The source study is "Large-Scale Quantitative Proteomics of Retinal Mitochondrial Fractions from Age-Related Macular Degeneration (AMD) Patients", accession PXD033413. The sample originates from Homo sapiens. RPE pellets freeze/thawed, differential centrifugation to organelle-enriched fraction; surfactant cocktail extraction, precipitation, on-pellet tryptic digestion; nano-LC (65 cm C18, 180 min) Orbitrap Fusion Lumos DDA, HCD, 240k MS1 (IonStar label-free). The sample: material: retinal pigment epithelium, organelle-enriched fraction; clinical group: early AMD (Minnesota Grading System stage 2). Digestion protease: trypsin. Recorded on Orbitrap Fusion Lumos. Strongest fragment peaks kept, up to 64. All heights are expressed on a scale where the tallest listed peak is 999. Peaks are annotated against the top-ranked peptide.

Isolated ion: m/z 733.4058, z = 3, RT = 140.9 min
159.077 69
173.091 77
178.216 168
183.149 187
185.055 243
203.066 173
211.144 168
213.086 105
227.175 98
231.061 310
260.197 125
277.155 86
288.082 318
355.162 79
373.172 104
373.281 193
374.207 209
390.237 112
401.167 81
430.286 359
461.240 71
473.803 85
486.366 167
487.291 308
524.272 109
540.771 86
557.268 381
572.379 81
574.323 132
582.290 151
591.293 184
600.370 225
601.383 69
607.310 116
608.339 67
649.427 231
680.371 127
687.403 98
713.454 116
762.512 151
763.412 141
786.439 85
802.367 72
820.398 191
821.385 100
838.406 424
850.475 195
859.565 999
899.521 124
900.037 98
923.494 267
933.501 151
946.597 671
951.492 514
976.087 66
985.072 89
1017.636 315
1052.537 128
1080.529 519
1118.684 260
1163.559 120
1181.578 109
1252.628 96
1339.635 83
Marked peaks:
260.197  y2+ +LK
373.281  y3+ +L
486.366  y4+ +L
649.427  y5+ +Y
762.512  y6+ +L
859.565  y7+ +P
430.286  y7++
946.597  y8+ +S
473.803  y8++
1017.636  y9+ +A
1118.684  y10+ +T
899.521  y16++
231.061  b2+ +DN[Deamidated]
288.082  b3+ +G
401.167  b4+ +I
557.268  b5+ +R
838.406  b8+ +PPS
951.492  b9+ +L
1080.529  b10+ +E
540.771  b10++
1181.578  b11+ +T
591.293  b11++
1252.628  b12+ +A
1339.635  b13+ +S
820.398  b8-H2O+
821.385  b8-NH3+
1163.559  b11-H2O+
582.290  b11-H2O++
203.066  a2+
373.172  a4+
923.494  a9+
1052.537  a10+
159.077  AS internal
173.091  TA internal
183.149  PL-CO internal
211.144  PL internal
227.175  LL internal
277.155  LY internal
374.207  PLY internal
390.237  LYL internal
461.240  SPLY internal
487.291  PLYL internal
524.272  PPSLE internal
Ranking: {"DN[Deamidated]GIRPPSLETASPLYLLLK": "98%"}
Explained intensity: 79%; Cleavages seen: 15 of 19; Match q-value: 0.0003; From protein: Protein 4.2 (EPB42, P16452); Protein positions: 461-480; Taxon: Homo sapiens